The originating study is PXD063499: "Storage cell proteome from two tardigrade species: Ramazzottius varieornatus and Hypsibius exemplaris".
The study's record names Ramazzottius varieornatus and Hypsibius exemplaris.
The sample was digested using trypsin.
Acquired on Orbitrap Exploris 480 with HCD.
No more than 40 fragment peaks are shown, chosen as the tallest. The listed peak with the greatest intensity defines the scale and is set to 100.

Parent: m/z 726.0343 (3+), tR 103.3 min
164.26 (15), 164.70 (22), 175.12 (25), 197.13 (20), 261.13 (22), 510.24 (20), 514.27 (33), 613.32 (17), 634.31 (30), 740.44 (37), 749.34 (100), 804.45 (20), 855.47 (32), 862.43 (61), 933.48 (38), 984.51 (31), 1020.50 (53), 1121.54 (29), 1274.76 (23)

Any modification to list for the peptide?
Yes. On the peptide: oxidation on M3.

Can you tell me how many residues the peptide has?
A total of 20 residues.

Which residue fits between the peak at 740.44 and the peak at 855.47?
The observed gap, 115.03, agrees with the residue mass of aspartate (D), 115.03.

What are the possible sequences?
APM[Oxidation]VVLLDEATSALDTQTER - 99%

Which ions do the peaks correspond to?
{"175.12": "y1", "514.27": "b5", "634.31": "y5", "740.44": "b7", "749.34": "y6", "855.47": "b8", "862.43": "y7", "933.48": "y8", "984.51": "b9", "1020.50": "y9", "1121.54": "y10"}

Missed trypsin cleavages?
None.

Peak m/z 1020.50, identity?
The identity of the m/z 1020.50 peak is y9: the last 9 residues (SALDTQTER), charge 1+.

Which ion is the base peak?
m/z 749.34 corresponds to y6, i.e. the last 6 residues (DTQTER), charge 1+.

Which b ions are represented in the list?
b5, b7, b8 and b9.